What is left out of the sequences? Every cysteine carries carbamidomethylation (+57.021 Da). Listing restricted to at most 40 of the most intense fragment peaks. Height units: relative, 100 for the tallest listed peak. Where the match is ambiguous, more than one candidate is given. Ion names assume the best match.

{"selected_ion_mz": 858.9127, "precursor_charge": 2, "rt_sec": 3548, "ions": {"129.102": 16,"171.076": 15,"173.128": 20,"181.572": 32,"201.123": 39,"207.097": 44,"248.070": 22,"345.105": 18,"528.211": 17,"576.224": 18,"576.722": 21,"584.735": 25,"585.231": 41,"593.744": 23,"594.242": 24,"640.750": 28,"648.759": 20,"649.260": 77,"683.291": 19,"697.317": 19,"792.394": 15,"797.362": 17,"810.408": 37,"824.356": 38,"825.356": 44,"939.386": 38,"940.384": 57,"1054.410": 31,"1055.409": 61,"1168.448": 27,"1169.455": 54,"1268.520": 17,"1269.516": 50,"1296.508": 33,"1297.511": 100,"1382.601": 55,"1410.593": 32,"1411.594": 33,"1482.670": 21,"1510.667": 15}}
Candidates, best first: no confident match
Measured neutral mass: 1715.811 Da

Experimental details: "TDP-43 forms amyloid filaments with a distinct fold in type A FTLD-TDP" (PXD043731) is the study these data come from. This one is from Homo sapiens. Enzymatic digestion was performed using chymotrypsin. Run on Orbitrap Eclipse, fragmented with HCD.